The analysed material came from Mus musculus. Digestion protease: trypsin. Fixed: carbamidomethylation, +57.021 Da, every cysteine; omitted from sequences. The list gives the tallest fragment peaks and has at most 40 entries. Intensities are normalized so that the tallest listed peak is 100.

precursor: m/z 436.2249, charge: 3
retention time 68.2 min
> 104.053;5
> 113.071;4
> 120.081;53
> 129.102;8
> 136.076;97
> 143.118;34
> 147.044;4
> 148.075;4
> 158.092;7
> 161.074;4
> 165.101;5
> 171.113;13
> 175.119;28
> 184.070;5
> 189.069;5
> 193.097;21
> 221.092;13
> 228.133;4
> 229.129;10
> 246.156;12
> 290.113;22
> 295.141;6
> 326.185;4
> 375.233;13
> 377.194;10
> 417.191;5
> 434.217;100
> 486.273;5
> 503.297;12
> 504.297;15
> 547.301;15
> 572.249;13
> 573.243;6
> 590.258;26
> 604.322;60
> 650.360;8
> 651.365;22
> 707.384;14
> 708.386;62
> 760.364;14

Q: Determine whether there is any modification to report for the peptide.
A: No, there is none to report.

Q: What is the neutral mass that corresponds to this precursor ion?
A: The m/z less the proton mass (1.00728), all multiplied by 3, is 1305.653 Da.

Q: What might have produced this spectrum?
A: KNMESIGLGMAR (99%)

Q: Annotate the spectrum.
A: 104.053: imm(M); 113.071: b2-H2O++; 143.118: int IG-CO; 158.092: y1-NH3+; 161.074: int GM-CO; 171.113: int IG; 175.119: y1+; 189.069: int GM; 228.133: int GLG; 229.129: y2-NH3+; 246.156: y2+; 377.194: y3+; 417.191: y4-NH3+; 434.217: y4+; 547.301: y5+; 572.249: b5-H2O+; 590.258: b5+; 604.322: y6+; 760.364: b7+

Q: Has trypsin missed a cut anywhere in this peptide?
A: Yes, 1; the enzyme did not cut after K1.

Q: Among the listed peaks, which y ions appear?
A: y1, y2, y3, y4, y5 and y6.